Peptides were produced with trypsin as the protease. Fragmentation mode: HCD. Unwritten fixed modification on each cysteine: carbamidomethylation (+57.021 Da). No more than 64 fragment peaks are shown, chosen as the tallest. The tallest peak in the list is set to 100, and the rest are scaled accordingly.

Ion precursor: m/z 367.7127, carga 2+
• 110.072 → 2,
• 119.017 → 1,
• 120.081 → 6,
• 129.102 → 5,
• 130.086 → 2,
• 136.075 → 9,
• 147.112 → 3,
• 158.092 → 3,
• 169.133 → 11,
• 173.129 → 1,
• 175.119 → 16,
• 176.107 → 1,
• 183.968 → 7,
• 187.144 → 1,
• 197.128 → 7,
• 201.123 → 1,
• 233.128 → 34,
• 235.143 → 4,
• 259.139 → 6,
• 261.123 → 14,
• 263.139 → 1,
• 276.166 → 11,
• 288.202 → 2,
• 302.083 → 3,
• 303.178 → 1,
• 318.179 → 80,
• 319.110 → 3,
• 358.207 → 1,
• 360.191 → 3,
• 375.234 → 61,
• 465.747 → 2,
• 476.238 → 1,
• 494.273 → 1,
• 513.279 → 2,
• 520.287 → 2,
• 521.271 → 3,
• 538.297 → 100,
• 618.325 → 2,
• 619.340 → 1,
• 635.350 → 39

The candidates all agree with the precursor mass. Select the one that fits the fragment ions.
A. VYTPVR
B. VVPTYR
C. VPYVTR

The answer is C, VPYVTR.

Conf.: very strong, 99%
Matched peaks: 136.075 (immonium Y); 158.092 (y1-NH3); 169.133 (a2); 173.129 (int(VT-CO)); 175.119 (y1); 197.128 (b2); 201.123 (int(VT)); 233.128 (int(PY-CO)); 235.143 (int(YV-CO)); 259.139 (y2-NH3); 261.123 (int(PY)); 263.139 (int(YV)); 276.166 (y2); 318.179 (y5²⁺); 358.207 (y3-NH3); 360.191 (b3); 375.234 (y3); 520.287 (y4-H2O); 521.271 (y4-NH3); 538.297 (y4); 618.325 (y5-NH3); 635.350 (y5)